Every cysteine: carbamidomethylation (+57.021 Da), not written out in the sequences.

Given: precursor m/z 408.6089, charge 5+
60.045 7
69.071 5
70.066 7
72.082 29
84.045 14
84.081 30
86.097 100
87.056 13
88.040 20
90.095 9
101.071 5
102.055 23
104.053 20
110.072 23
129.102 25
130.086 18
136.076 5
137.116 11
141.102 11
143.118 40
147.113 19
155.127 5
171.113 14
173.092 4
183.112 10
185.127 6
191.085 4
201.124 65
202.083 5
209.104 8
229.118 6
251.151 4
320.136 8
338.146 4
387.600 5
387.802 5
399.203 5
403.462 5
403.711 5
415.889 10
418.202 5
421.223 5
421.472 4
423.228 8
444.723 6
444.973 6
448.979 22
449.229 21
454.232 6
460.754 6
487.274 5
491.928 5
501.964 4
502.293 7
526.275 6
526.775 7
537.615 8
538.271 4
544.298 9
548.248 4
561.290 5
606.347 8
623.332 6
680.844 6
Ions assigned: immonium S = 60.045 | immonium E-H2O = 84.045 | immonium K-NH3 = 84.081 | immonium L/I = 86.097 | immonium N = 87.056 | a1+ = 88.040 | immonium E = 102.055 | immonium H = 110.072 | y1-H2O+ = 129.102 | y1-NH3+ = 130.086 | y1+ = 147.113 | internal AI = 185.127 | a2+ = 201.124 | internal AH = 209.104 | b2+ = 229.118 | internal HI = 251.151 | internal EAH-H2O = 320.136 | internal EAH = 338.146 | y11+++ = 415.889 | y7++ = 423.228 | y12+++ = 454.232 | y8++ = 487.274 | y13+++ = 491.928 | y14+++ = 537.615 | y9++ = 544.298 | b5-H2O+ = 548.248 | y15+++ = 561.290 | y11++ = 623.332 | y12++ = 680.844
Peptide candidates:
1. DLEAHIDSANKNRDEAIK	0.99
Calculated monoisotopic mass: 2038.0079 Da
Precursor mass error: +0.1 ppm
Explained intensity: 59%
Protein: Myosin-9 (MYH9, P35579)
Residues: 1621-1638
Precursor neutral mass: 2038.008 Da
Residues whose order the peaks leave open: D1-L2, S8-A9, N12-I17

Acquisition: Source organism: Homo sapiens. Experimental condition: strain: U2OS; material: cells; method: SILAC labelling, Q Exactive. Enzyme used for proteolysis: trypsin. These are HCD spectra.